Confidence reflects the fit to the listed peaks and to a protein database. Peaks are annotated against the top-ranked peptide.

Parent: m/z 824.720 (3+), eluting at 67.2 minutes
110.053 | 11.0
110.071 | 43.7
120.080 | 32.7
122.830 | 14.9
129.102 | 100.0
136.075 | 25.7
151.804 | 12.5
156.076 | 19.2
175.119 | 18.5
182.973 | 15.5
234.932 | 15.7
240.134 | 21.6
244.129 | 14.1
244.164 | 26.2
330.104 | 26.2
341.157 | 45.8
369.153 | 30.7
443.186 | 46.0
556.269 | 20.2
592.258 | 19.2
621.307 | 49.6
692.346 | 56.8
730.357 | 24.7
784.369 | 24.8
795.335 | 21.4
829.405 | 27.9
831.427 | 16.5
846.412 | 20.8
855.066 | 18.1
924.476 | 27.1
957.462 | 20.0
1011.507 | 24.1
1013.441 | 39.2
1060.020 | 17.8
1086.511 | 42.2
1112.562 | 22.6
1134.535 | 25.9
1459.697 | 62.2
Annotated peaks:
y1 +R: 175.119
y6: 621.307
y7 +A: 692.346
y8 +H: 829.405
y9 +Q: 957.462
y10 +E: 1086.511
y13 +PYI: 1459.697
y13 2+: 730.357
b4: 369.153
b8: 795.335
b10 +FA: 1013.441
a4: 341.157
H immonium: 110.071
F immonium: 120.080
Y immonium: 136.075
Possible sequences: {"SSGHPSQNFAPYIEQHAAGNFGR": "fairly high"}
PTMs: none; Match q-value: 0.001

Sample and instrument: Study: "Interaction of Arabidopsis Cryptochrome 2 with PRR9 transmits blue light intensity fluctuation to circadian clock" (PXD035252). Taxon: Arabidopsis thaliana. Sample details: genotype: PRR9:PRR9-GFP transgenic; material: seedlings; treatment: blue light 40 µmol m-2 s-1; time: 5 h blue light from ZT0 (ZT5); medium: MS medium with 3% sucrose; extract: GFP-Trap immunoprecipitation of PRR9-GFP, on-bead trypsin digest. The protease here was trypsin. The instrument in this experiment was Orbitrap Fusion Lumos; ions were fragmented by HCD.